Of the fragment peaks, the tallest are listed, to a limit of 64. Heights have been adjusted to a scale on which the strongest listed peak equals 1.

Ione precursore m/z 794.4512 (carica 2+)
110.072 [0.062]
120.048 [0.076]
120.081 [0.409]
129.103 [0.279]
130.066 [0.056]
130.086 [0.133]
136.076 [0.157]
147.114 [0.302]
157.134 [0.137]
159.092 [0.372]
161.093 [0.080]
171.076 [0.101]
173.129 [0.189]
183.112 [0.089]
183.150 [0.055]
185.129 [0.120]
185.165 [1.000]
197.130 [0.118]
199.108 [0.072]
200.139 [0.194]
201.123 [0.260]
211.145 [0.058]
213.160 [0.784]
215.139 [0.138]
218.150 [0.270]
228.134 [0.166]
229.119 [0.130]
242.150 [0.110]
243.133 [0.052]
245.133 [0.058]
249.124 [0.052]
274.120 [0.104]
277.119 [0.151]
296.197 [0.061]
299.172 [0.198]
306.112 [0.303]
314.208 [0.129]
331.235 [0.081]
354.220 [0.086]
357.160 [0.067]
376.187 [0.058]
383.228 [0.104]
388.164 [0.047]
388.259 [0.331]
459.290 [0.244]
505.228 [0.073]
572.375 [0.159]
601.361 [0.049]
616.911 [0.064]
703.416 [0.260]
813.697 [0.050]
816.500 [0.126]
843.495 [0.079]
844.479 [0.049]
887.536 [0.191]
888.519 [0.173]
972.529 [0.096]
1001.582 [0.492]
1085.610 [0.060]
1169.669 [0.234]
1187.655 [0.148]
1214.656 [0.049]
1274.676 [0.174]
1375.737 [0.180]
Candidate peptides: {"VLTSWNALMIAGLAK": "99%"}
Mods: none
Molecular formula: C73H122N18O19S
Error: +1.5 ppm
Intensity explained: 68%
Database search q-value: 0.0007
From protein: Uncharacterized protein YyaL (yyaL, P37512)
Location: 417-431
Protein's organism: Bacillus subtilis
Identified fragments:
* 129.103 = y1-H2O
* 130.086 = y1-NH3
* 147.114 = y1
* 157.134 = AL-CO internal
* 159.092 = immonium W
* 185.129 = AL internal
* 185.165 = a2
* 197.130 = LT-H2O internal
* 200.139 = y2-H2O
* 201.123 = y2-NH3
* 213.160 = b2
* 215.139 = LT internal
* 218.150 = y2
* 242.150 = IAG internal
* 245.133 = LM internal
* 274.120 = SW internal
* 296.197 = b3-H2O
* 299.172 = NAL internal
* 314.208 = b3
* 331.235 = y3
* 383.228 = b4-H2O
* 388.164 = SWN internal
* 388.259 = y4
* 459.290 = y5
* 572.375 = y6
* 703.416 = y7
* 816.500 = y8
* 887.536 = y9
* 1001.582 = y10
* 1187.655 = y11
* 1274.676 = y12
* 1375.737 = y13

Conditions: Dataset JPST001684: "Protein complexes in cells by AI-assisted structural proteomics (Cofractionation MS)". The sample was taken from Bacillus subtilis subsp. subtilis str. 168. The protease here was trypsin. Measurements were performed with Q Exactive as the instrument.